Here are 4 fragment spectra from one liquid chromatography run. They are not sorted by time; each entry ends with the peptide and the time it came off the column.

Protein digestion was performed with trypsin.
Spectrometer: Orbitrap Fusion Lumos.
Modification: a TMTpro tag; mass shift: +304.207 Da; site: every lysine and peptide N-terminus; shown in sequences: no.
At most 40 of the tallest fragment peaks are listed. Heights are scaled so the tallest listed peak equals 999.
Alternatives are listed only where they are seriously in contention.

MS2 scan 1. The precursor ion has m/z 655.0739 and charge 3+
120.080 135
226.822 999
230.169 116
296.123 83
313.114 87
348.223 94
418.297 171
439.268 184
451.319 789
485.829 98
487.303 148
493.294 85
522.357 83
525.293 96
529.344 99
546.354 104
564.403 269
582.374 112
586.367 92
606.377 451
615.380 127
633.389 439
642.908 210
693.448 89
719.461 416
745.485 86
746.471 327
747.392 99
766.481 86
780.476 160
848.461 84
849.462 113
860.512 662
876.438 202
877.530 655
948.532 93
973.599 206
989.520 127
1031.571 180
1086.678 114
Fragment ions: 451.319 (y1); 860.512 (b6); 877.530 (y5); 633.389 (b4); 746.471 (b5); 564.403 (y2); 973.599 (b7); 439.268 (y5²⁺); 418.297 (b1); 780.476 (y4); 615.380 (b4-H2O); 1086.678 (b8); 546.354 (b3); 693.448 (y3)
Candidate sequences:
  IAGSINLLPSEIK, 99%
Eluted at 84.5 min

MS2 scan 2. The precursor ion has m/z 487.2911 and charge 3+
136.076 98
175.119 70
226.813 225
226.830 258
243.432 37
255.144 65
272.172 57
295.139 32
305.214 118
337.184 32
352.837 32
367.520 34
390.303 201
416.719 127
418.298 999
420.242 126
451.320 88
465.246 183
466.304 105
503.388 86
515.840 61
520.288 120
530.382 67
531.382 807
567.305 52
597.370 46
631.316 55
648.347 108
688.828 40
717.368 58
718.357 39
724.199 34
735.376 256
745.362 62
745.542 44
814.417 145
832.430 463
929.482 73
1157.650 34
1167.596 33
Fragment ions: 418.298 (b1); 531.382 (b2); 832.430 (y7); 735.376 (y6); 390.303 (a1); 465.246 (y8²⁺); 814.417 (y7-H2O); 416.719 (y7²⁺); 520.288 (y4); 305.214 (intact tag); 648.347 (y5); 503.388 (a2); 929.482 (y8); 175.119 (y1); 255.144 (y2-NH3); 717.368 (y6-H2O); 272.172 (y2); 631.316 (y5-NH3); 718.357 (y6-NH3)
Candidate sequences:
  LIPPSQTFPR, 99%
Eluted at 68.0 min

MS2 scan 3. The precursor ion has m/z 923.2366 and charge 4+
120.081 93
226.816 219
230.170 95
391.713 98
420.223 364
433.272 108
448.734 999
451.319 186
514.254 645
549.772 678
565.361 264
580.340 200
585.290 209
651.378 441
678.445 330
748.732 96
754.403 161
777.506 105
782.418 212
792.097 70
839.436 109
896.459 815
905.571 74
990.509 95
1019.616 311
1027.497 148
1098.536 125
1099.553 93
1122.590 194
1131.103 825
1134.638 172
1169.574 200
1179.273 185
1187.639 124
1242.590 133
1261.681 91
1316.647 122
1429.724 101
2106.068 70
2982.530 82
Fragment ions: 1131.103 (y14²⁺); 896.459 (b7); 651.378 (b4); 678.445 (y3); 1019.616 (y6); 565.361 (y2); 782.418 (b5); 1169.574 (b10); 580.340 (b3); 1122.590 (y14-NH3²⁺); 451.319 (y1); 1134.638 (y7); 754.403 (y14³⁺); 1027.497 (b8); 1098.536 (b9); 1187.639 (y15²⁺); 1316.647 (b11); 839.436 (b6); 433.272 (b2); 777.506 (y4); 1429.724 (b12); 990.509 (PSKDEE internal); 120.081 (imm. F); 905.571 (y5); 792.097 (y15³⁺)
Candidate sequences:
  GAFAMGGMAAFIPSKDEEHN[+0.9840]NQVLNK, 95%
Eluted at 82.2 min

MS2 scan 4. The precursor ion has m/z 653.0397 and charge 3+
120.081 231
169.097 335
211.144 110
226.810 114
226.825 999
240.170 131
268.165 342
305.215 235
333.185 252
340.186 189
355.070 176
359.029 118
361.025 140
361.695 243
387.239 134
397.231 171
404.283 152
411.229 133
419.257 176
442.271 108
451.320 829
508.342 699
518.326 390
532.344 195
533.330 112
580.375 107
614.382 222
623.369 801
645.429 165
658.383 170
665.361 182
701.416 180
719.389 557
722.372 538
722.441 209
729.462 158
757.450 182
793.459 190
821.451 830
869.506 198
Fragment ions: 821.451 (b5); 451.320 (y1); 623.369 (y3); 508.342 (y2); 518.326 (b2); 268.165 (VPA internal); 169.097 (PA internal); 305.215 (intact tag); 120.081 (imm. F); 722.441 (y4); 869.506 (y5); 793.459 (a5); 757.450 (b5-CH4SO); 665.361 (b3); 419.257 (b1); 658.383 (b4-CH4SO)
Candidate sequences:
  NVM[+15.9949]GVPAVFVN[+0.9840]GK, 99%
Eluted at 74.5 min